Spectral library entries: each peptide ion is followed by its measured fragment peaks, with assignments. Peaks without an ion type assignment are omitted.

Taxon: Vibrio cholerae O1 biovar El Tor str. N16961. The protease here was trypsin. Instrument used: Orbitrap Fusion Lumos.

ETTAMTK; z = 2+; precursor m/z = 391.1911
(129.102, 33) (y1-H2O);
(130.086, 18) (y1-NH3);
(147.112, 83) (y1);
(230.151, 24) (y2-H2O);
(248.160, 100) (y2);
(379.201, 64) (y3);
(450.237, 69) (y4);
(551.287, 50) (y5)
Assignment confidence: 99%

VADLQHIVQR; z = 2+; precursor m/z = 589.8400
(101.071, 16) (immonium Q);
(110.072, 23) (immonium H);
(143.118, 20) (a2);
(171.113, 17) (b2);
(175.119, 55) (y1);
(228.134, 10) (internal-VQ);
(286.140, 64) (b3);
(303.177, 14) (y2);
(326.697, 15) (y5(2+));
(382.213, 12) (y6-NH3(2+));
(399.223, 7) (b4);
(402.247, 28) (y3);
(447.269, 19) (y7(2+));
(496.270, 9) (y8-NH3(2+));
(504.783, 38) (y8(2+));
(515.330, 42) (y4);
(540.304, 45) (y9(2+));
(581.324, 18) (precursor-NH3(2+));
(636.347, 10) (a6);
(652.390, 100) (y5);
(664.337, 12) (b6);
(763.425, 15) (y6-NH3);
(780.448, 54) (y6);
(876.489, 9) (b8);
(893.533, 17) (y7);
(1008.560, 32) (y8);
(1079.596, 10) (y9)
Assignment confidence: 90%